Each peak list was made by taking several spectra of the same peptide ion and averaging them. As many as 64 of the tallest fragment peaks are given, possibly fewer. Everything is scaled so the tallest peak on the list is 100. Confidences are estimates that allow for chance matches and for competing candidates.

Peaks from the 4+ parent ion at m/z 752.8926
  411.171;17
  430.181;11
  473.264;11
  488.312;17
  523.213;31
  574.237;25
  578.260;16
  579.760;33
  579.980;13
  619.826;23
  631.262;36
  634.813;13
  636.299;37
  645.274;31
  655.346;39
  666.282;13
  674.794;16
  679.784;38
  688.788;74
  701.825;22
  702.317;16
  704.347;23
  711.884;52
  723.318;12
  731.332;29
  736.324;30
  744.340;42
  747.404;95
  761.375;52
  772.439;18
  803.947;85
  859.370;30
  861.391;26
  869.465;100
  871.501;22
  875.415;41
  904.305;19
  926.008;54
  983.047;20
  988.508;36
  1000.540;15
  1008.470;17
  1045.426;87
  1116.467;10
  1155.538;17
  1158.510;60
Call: HC[Carbamidomethyl]LYGLDADLIMLALATHEVHFSILR
Assignment confidence: 0.99
Lower-ranked matches: nothing close
Calculated monoisotopic mass: 3007.5412 Da
Explained intensity: 64%
Bonds covered: 17 of 25
Peak identities:
  411.171;17 "b3"
  430.181;11 "b7(2+)"
  473.264;11 "?"
  488.312;17 "y4"
  523.213;31 "b9(2+)"
  574.237;25 "b4"
  578.260;16 "?"
  579.760;33 "b10(2+)"
  579.980;13 "y15(3+)"
  619.826;23 "y10(2+)"
  631.262;36 "b5"
  634.813;13 "?"
  636.299;37 "b11(2+)"
  645.274;31 "?"
  655.346;39 "y11(2+)"
  666.282;13 "?"
  674.794;16 "?"
  679.784;38 "?"
  688.788;74 "?"
  701.825;22 "b12(2+)"
  702.317;16 "b12(2+) iso1"
  704.347;23 "?"
  711.884;52 "y12(2+)"
  723.318;12 "?"
  731.332;29 "?"
  736.324;30 "?"
  744.340;42 "b6"
  747.404;95 "y13(2+)"
  761.375;52 "?"
  772.439;18 "y6"
  803.947;85 "y14(2+)"
  859.370;30 "b7"
  861.391;26 "?"
  869.465;100 "y15(2+)"
  871.501;22 "y7"
  875.415;41 "?"
  904.305;19 "?"
  926.008;54 "y16(2+)"
  983.047;20 "?"
  988.508;36 "?"
  1000.540;15 "y8"
  1008.470;17 "?"
  1045.426;87 "b9"
  1116.467;10 "?"
  1155.538;17 "?"
  1158.510;60 "b10"

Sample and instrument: Taxon: Zea mays. Precursors were fragmented using CID.